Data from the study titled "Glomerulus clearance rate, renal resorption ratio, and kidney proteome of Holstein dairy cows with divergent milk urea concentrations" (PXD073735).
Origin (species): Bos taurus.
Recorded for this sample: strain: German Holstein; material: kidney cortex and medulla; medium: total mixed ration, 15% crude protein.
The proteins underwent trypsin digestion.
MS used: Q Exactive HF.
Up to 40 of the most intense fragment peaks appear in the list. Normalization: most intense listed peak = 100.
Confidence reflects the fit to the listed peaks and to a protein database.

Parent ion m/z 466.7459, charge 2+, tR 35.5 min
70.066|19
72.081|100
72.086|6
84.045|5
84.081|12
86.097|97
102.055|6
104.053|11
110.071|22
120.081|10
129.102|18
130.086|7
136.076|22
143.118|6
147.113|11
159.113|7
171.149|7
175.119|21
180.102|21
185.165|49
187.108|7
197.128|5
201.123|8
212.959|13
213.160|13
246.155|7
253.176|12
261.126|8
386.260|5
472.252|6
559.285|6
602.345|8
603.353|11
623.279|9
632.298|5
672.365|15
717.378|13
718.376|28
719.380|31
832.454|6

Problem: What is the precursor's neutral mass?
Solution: Applying (m/z − 1.00728) × 2 yields 931.477 Da.

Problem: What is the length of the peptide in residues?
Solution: The peptide has 8 residues.

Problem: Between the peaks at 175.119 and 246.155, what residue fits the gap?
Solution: The gap amounts to 71.036; the matching residue is alanine (A) at residue mass 71.037.

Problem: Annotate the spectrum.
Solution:
- 70.07: imm. P
- 84.05: imm. E-H2O
- 86.10: imm. L/I
- 102.06: imm. E
- 104.05: imm. M
- 175.12: y1
- 197.13: b2-CH4SO
- 246.16: y2
- 261.13: b2
- 472.25: y4
- 559.29: y5
- 672.37: y6

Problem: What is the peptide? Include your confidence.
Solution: IM[+15.9949]LSPEAR, 0.99